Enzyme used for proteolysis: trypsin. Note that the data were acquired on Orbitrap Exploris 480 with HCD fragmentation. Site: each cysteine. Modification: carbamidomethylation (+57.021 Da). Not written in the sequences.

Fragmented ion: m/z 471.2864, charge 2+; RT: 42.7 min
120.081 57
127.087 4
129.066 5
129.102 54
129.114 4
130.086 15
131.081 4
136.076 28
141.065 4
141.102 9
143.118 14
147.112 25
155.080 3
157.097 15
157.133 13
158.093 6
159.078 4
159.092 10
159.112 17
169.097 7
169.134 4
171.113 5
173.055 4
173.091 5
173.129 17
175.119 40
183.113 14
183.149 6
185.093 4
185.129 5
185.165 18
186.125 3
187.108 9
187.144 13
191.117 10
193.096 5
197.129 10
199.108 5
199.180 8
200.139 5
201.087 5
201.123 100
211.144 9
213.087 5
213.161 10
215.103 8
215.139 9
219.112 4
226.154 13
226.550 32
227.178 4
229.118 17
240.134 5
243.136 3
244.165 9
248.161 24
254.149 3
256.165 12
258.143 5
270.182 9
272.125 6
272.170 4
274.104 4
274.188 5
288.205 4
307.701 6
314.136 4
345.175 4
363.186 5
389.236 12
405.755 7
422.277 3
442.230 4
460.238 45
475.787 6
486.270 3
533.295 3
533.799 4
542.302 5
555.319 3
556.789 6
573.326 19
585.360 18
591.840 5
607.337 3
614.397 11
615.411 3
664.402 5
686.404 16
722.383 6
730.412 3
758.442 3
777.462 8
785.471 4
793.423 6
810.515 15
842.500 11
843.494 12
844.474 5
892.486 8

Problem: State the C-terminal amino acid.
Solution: K (lysine).

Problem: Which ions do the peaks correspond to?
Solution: 147.112 -> y1 +K | 248.161 -> y2 +T | 363.186 -> y3 +D | 460.238 -> y4 +P | 573.326 -> y5 +L | 686.404 -> y6 +I | 785.471 -> y7 +V | 842.500 -> y8 +G | 157.097 -> b2 +VG | 256.165 -> b3 +V | 130.086 -> y1-17 | 345.175 -> y3-18 | 442.230 -> y4-18 | 555.319 -> y5-18 | 129.102 -> a2 | 270.182 -> int. GVI | 314.136 -> int. PDT

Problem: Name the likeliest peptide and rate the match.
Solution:
* VGVILPDTK: secure, 99%

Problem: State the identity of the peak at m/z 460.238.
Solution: The ion y4 accounts for m/z 460.238: the last 4 residues (PDTK), charge 1+.